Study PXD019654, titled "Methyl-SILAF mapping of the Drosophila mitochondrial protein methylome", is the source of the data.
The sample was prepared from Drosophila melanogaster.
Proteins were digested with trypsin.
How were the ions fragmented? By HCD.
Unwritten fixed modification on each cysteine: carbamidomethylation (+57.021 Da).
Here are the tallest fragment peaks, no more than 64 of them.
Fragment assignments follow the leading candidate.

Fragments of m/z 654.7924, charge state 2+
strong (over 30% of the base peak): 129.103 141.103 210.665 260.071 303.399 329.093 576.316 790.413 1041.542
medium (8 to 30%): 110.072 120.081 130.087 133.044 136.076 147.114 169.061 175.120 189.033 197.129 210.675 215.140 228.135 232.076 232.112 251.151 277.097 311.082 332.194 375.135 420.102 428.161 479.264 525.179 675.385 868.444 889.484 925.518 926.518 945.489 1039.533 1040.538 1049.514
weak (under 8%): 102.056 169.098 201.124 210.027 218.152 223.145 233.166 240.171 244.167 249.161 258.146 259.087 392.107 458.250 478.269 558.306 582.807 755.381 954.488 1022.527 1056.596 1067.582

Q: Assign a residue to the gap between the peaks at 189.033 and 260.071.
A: The gap amounts to 71.038; the matching residue is alanine (A) at residue mass 71.037.

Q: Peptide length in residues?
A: 12 residues.

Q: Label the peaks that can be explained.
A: 147.114 y1 +K | 218.152 y2 +A | 332.194 y4 +GG | 479.264 y5 +F | 576.316 y6 +P | 675.385 y7 +V | 790.413 y8 +D | 889.484 y9 +V | 1049.514 y10 +C | 189.033 b1 +[Formyl]-C | 260.071 b2 +A | 420.102 b3 +C | 129.103 y1-H2O | 130.087 y1-NH3 | 201.124 y2-NH3 | 258.146 y3-NH3 | 232.076 a2 | 392.107 a3 | 375.135 int. CVD | 120.081 Imm-F | 133.044 Imm-C(cam)

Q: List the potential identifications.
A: [Formyl]-CACVDVPFGGAK 90%

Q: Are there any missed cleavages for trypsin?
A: None.

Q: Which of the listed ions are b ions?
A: b1, b2 and b3.

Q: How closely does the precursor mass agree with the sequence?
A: The calculated m/z comes out at 654.7892, for an error of +4.9 ppm.

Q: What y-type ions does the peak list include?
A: y1, y2, y4, y5, y6, y7, y8, y9 and y10.